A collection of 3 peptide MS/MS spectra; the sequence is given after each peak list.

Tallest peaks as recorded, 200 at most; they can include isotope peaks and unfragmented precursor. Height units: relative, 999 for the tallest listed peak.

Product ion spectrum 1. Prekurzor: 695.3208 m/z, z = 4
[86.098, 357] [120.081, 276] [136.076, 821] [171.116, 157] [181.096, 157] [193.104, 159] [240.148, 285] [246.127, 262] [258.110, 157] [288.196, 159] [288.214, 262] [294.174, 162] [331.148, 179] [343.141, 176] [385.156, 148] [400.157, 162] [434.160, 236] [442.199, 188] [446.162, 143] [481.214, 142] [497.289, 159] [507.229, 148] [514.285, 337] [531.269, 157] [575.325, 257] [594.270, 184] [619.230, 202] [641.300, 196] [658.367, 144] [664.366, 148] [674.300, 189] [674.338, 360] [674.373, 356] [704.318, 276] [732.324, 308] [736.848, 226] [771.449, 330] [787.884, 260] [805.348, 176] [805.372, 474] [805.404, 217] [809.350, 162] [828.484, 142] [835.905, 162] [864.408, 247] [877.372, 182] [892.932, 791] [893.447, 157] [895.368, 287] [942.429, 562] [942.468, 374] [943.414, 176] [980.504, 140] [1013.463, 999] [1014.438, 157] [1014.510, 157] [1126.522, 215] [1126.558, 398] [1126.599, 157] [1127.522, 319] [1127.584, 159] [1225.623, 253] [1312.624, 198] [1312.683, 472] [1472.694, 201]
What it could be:
  IC[Carbamidomethyl]C[Carbamidomethyl]IGAGYVGGPTC[Carbamidomethyl]SVIAHMC[Carbamidomethyl]PEIR (99%)
Modifications: carbamidomethylation on C2, carbamidomethylation on C3, carbamidomethylation on C14 and carbamidomethylation on C21 | Residues whose order the peaks leave open: I1-C3, I4-G7, P12-T13, C21-R25
Identified fragments: 86.098 -> imm. L/I | 136.076 -> imm. Y | 171.116 -> int IG | 246.127 -> a2 | 331.148 -> int C[Carbamidomethyl]IG | 434.160 -> b3 | 507.229 -> y8^2+ | 674.338 -> y5 | 732.324 -> b7 | 736.848 -> y12^2+ | 805.372 -> y6 | 835.905 -> y14^2+ | 864.408 -> y15^2+ | 877.372 -> b8-18 | 892.932 -> y16^2+ | 895.368 -> b8 | 942.429 -> y7 | 942.468 -> y17^2+ | 1013.463 -> y8 | 1126.558 -> y9 | 1225.623 -> y10 | 1312.683 -> y11 | 1472.694 -> y12

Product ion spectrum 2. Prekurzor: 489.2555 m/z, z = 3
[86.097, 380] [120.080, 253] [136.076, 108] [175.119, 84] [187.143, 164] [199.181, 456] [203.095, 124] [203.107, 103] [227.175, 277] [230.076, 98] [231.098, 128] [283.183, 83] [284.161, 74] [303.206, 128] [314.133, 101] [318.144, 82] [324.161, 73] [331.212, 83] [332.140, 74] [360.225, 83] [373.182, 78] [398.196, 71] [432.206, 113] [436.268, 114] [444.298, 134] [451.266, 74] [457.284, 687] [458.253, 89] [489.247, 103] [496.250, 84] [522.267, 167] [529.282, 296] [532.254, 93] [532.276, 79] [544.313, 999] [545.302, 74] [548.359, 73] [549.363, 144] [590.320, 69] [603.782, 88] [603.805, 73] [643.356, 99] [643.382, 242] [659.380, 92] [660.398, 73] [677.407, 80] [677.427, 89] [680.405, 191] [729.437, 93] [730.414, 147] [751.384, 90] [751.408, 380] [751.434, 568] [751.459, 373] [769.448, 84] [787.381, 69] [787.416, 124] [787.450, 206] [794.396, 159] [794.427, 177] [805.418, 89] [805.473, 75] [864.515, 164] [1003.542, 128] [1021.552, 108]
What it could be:
  TETISFGSVSPGGVK (99%)
Modifications: none | Residues whose order the peaks leave open: T1-E2, G13-K15
Identified fragments: 86.097 -> imm. L/I | 120.080 -> imm. F | 203.107 -> a2 | 231.098 -> b2 | 284.161 -> int VSP | 303.206 -> y3 | 314.133 -> b3-18 | 332.140 -> b3 | 360.225 -> y4 | 457.284 -> y5 | 532.254 -> b5 | 544.313 -> y6 | 643.382 -> y7 | 730.414 -> y8 | 787.416 -> y9 | 1003.542 -> y11-18 | 1021.552 -> y11

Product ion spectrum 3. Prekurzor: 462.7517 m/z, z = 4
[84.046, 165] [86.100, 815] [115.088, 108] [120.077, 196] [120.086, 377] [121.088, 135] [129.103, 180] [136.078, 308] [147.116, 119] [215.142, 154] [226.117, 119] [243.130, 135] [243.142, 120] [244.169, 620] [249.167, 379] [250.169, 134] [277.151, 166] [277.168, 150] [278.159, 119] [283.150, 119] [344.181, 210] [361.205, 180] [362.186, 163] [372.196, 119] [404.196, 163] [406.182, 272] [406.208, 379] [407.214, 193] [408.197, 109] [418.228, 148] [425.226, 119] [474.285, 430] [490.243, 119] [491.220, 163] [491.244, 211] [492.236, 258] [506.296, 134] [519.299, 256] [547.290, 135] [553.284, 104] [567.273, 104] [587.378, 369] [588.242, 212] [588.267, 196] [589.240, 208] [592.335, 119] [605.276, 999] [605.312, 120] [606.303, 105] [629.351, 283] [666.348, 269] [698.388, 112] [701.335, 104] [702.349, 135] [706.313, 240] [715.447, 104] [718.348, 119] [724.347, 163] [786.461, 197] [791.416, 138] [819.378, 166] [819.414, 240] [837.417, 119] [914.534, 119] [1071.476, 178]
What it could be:
  HEIEGTGLPQAQLLWR (90%)
Modifications: none | Residues whose order the peaks leave open: H1-G7, W15-R16
Identified fragments: 84.046 -> imm. E-18 | 86.100 -> imm. L/I | 344.181 -> y2-17 | 361.205 -> y2 | 362.186 -> b3-18 | 474.285 -> y3 | 491.220 -> b4-18 | 506.296 -> y8^2+ | 567.273 -> b11^2+ | 587.378 -> y4 | 698.388 -> y5-17 | 706.313 -> b7-18 | 724.347 -> b7 | 786.461 -> y6 | 819.414 -> b8-18 | 837.417 -> b8 | 914.534 -> y7

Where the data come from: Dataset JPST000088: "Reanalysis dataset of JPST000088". organism=Homo sapiens. The sample was digested using trypsin. MS/MS acquired on TripleTOF 5600.